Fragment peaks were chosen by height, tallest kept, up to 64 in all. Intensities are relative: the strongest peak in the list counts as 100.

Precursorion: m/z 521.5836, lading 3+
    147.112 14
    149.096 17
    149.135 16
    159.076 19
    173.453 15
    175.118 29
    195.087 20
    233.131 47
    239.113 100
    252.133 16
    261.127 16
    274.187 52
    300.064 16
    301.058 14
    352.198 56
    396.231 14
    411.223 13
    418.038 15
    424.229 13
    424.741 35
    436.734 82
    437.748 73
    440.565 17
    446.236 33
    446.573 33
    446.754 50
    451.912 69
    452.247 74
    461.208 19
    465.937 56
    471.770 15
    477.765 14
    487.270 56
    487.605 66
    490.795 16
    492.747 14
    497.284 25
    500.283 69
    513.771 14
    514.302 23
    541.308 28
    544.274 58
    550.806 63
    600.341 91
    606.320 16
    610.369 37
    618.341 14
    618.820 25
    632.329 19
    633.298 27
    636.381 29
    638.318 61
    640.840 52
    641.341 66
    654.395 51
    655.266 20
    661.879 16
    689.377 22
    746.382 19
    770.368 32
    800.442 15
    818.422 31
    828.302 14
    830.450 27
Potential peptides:
#1 TGEPM(+15.99)NVEASK(+58.01)TPK (confidence 35%)
Observed mass: 1561.729 Da
Explained peaks: 638.32 [y11^2], 818.42 [y7], 689.38 [y6], 159.08 [b2], 147.11 [y1], 618.34 [y5]

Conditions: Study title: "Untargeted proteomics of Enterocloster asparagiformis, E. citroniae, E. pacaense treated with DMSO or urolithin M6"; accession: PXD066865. Sample conditions: material: cell lysate; treatment: vehicle (DMSO); time: 4 h. The peptides result from digestion with trypsin. Mass spectrometer: Orbitrap Fusion.